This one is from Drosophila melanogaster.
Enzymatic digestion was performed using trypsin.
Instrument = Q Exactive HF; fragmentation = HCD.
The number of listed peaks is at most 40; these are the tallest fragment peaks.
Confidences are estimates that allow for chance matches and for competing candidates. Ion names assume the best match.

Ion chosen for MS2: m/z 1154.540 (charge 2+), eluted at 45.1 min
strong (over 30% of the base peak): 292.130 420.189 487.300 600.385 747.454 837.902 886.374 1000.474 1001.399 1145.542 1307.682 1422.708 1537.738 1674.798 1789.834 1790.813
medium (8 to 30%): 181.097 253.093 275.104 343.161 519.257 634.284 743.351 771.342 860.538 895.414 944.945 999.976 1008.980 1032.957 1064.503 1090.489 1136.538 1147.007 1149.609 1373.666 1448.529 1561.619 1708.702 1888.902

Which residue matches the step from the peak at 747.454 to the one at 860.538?
The gap equals 113.084 and corresponds to leucine or isoleucine (L/I), which has a residue mass of 113.084.

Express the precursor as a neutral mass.
2307.065 Da. Working: subtract the proton mass 1.00728 from the m/z, then multiply by 2.

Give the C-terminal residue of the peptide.
K, lysine.

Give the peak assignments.
253.093 internal DH | 275.104 b2-NH3 | 292.130 b2 | 343.161 internal QVD | 420.189 b3 | 487.300 y4 | 519.257 b4 | 600.385 y5 | 634.284 b5 | 743.351 a6 | 747.454 y6 | 771.342 b6 | 837.902 y14²⁺ | 860.538 y7 | 886.374 b7 | 895.414 y15²⁺ | 944.945 y16²⁺ | 999.976 y17-H2O²⁺ | 1000.474 y17-NH3²⁺ | 1001.399 b8 | 1008.980 y17²⁺ | 1032.957 b17²⁺ | 1064.503 y18-NH3²⁺ | 1145.542 precursor-H2O²⁺ | 1149.609 y9 | 1307.682 y11 | 1422.708 y12 | 1537.738 y13 | 1561.619 b13 | 1674.798 y14 | 1708.702 b14 | 1789.834 y15 | 1888.902 y16

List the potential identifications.
YQQVDHDDGTC[Carbamidomethyl]ELFISRPK (almost certain, 99%)

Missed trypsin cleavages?
Missed cleavages: none.

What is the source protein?
Stretchin-Mlck, isoform R (Strn-Mlck, A1ZA73), residues 1391 to 1409.

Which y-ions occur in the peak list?
y4, y5, y6, y7, y9, y11, y12, y13, y14, y15, y16 and y17.